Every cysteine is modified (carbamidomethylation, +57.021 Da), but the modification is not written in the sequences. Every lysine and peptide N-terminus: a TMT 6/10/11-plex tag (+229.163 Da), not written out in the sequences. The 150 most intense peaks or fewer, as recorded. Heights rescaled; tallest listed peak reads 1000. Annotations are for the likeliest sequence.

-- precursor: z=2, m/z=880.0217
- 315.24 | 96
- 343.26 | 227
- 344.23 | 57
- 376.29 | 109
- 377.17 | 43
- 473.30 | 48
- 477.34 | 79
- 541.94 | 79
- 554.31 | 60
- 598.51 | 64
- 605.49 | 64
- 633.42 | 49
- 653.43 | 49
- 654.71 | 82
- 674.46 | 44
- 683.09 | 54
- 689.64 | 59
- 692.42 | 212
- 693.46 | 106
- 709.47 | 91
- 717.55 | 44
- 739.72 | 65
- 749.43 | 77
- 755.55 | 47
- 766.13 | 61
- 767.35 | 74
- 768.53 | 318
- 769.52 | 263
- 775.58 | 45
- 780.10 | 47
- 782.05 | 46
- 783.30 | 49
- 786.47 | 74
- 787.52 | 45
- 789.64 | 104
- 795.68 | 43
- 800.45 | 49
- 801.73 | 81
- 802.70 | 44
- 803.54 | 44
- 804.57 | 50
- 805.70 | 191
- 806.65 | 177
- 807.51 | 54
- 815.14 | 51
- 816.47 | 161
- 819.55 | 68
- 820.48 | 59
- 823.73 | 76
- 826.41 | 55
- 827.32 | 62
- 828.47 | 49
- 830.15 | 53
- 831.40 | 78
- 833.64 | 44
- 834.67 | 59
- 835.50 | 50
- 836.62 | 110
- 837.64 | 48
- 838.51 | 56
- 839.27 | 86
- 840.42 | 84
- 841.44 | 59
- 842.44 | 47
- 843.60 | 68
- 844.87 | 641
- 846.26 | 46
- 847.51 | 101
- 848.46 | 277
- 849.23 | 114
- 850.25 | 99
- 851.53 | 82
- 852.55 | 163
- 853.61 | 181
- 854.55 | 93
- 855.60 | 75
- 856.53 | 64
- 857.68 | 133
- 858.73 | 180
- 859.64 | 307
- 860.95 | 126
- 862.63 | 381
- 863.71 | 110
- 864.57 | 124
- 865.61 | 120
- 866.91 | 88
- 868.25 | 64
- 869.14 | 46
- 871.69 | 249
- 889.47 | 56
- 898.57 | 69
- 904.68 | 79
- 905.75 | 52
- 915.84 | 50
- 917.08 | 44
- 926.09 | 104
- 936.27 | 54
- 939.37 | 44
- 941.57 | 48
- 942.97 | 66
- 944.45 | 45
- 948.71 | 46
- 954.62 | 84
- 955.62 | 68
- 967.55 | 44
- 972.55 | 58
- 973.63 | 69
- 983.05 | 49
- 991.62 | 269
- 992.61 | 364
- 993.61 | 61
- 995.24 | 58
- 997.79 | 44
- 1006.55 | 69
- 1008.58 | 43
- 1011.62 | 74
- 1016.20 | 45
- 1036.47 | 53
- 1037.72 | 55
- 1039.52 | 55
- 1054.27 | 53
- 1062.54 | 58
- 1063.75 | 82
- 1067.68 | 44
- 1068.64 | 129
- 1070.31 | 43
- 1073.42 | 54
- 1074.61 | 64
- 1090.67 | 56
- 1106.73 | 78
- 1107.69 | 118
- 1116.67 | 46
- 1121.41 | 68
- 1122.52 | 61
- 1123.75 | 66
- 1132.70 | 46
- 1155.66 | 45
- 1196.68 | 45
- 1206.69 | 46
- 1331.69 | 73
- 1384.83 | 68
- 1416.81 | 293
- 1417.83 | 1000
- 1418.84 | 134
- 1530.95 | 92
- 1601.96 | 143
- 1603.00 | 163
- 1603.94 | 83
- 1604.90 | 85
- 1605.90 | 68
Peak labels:
- y1+ +K, 376.29
- y2+ +T, 477.34
- y3+ +Q, 605.49
- y4+ +S, 692.42
- y6+ +VL, 904.68
- y7+ +S, 991.62
- y8+ +D, 1106.73
- y11+ +PNV, 1416.81
- b1+ +L, 343.26
- b4+ +PNV, 653.43
- b5+ +D, 768.53
- b7+ +SV, 954.62
- b8+ +L, 1067.68
- y4-H2O+, 674.46
- y7-H2O+, 973.63
- b6-NH3+, 838.51
- a1+, 315.24
- y4+ iso1, 693.46
- y6+ iso1, 905.75
Putative peptide: LPNVDSVLSQTK, probability 99%
Chemical formula: C72[13C]8H137N17[15N]2O24
Precursor error: -0.3 ppm
Intensity explained: 16%
Bond coverage: 9 of 11
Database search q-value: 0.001
Measured neutral mass: 1758.029 Da
Order not fixed by the main ion series: P2-V4

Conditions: The sample was prepared from Mus musculus. The proteins were cleaved with trypsin. Instrument: Orbitrap Fusion Lumos (fragmentation by CID). Expect fragment mass errors of up to 0.5 m/z.